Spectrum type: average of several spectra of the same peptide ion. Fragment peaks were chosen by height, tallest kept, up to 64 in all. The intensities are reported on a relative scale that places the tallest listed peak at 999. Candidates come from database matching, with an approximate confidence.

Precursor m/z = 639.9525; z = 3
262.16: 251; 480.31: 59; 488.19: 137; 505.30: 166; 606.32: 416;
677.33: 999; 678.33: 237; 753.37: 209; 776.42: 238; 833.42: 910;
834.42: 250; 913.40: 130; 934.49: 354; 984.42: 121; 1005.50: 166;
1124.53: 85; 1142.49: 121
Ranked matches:
1) IC[Carbamidomethyl]HLNN[Deamidated]C[Carbamidomethyl]ATGVATQDDK: tentative
2) IC[Carbamidomethyl]HLN[Deamidated]NC[Carbamidomethyl]ATGVATQDDK: tentative
Protein: Glutamate synthase [NADPH] large chain (gltB, P09831)
What each peak is (first sequence):
262.16: 251 [y2]; 480.31: 59 [?]; 488.19: 137 [y4-NH3]; 505.30: 166 [y4]; 606.32: 416 [y5];
677.33: 999 [y6]; 678.33: 237 [y6 13C]; 753.37: 209 [b6]; 776.42: 238 [y7]; 833.42: 910 [y8];
834.42: 250 [y8 13C]; 913.40: 130 [b7]; 934.49: 354 [y9]; 984.42: 121 [b8]; 1005.50: 166 [y10];
1124.53: 85 [b10-H2O]; 1142.49: 121 [b10]

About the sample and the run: Organism: Escherichia coli. Ion dissociation was performed by HCD. Low-resolution MS/MS; allow 0.5 m/z on fragment masses.